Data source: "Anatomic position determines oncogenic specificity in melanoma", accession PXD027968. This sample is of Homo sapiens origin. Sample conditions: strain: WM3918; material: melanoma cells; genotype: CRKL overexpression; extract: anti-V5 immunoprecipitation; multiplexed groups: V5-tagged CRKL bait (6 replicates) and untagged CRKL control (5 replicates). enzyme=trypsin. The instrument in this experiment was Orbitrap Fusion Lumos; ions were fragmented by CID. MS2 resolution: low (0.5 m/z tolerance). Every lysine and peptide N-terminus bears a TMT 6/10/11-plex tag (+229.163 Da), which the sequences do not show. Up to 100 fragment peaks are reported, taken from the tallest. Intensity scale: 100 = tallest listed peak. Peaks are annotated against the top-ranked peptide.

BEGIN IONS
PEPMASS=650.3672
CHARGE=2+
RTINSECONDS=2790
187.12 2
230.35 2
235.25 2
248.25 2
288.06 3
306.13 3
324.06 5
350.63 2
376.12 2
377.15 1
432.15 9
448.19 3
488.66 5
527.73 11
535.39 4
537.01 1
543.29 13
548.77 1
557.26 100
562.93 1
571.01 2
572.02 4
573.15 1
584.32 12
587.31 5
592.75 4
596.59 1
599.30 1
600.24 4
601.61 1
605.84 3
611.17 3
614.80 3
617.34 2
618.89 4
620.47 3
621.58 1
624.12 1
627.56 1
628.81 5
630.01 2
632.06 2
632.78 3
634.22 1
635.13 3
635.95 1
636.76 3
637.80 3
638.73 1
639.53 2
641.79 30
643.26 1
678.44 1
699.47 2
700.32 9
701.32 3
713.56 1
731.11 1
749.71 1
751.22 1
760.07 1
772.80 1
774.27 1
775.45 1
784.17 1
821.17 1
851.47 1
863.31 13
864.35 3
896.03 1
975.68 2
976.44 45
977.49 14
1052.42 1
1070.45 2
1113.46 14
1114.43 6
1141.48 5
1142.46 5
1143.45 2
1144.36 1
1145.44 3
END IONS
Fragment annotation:
m/z 187.12: y2
m/z 324.06: y3
m/z 600.24: y5
m/z 700.32: b4
m/z 863.31: b5
m/z 976.44: b6
m/z 1113.46: b7
m/z 557.26: b7++
m/z 306.13: y3-H2O
m/z 701.32: b4 isotope
m/z 864.35: b5 isotope
m/z 977.49: b6 isotope
m/z 1114.43: b7 isotope
Candidate sequences:
- QTIQYIHPA	strong
Elemental formula: C57[13C]4H95N14[15N]O16; Monoisotopic mass: 1298.7186 Da; Mass error: +1.0 ppm; Matched intensity: 51%; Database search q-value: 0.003; Source protein: RNA cytidine acetyltransferase (NAT10, Q9H0A0); Organism: Homo sapiens; Observed mass: 1298.720 Da; Termini: one end was not made by the enzyme